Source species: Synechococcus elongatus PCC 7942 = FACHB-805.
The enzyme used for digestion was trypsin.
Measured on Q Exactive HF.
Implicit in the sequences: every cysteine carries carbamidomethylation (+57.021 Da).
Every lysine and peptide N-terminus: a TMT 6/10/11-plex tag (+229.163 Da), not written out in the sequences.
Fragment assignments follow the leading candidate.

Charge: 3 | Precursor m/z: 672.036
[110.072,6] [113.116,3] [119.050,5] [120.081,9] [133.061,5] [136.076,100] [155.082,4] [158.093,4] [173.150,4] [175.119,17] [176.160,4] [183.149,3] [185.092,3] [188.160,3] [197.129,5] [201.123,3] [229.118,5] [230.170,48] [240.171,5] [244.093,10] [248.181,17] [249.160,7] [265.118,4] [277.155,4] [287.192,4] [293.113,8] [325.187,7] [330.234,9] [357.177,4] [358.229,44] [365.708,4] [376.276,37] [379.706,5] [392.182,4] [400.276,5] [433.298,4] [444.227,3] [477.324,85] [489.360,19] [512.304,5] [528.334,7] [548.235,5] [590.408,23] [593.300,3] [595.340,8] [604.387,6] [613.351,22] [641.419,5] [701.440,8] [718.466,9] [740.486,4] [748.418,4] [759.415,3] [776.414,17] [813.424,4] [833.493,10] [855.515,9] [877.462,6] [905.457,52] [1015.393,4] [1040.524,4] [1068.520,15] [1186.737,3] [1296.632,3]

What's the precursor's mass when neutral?
2013.086 Da, obtained as 3 × (m/z − 1.00728).

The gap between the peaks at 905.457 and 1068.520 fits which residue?
A gap of 163.063 fits tyrosine (Y), residue mass 163.063.

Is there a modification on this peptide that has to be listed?
No, there is none to report.

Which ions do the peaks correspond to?
136.076  immonium Y
155.082  int(PG)
201.123  int(LD-28)
229.118  int(LD)
230.170  cleaved tag
244.093  int(DQ)
249.160  int(YL-28)
265.118  int(TY)
277.155  int(YL)
287.192  y3-17^2
293.113  int(YE)
330.234  a1
357.177  int(LDQ)
358.229  b1
376.276  y1
392.182  int(YLD)
477.324  y2
512.304  b3
548.235  int(PGTYE)
590.408  y3
595.340  b4-18
613.351  b4
701.440  y4-17
718.466  y4
748.418  a5
776.414  b5
833.493  y5
877.462  a6
905.457  b6
1040.524  a7
1068.520  b7
1296.632  b9

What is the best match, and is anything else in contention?
* QPGTYEYLDQITK | very high
Likely interfering peptide: GIQLVDLK, 2+, precursor 672.44. Ions: b2 400.276, y2 489.360, b3 528.334, y3 604.387, b4 641.419, b5 740.486, b6 855.515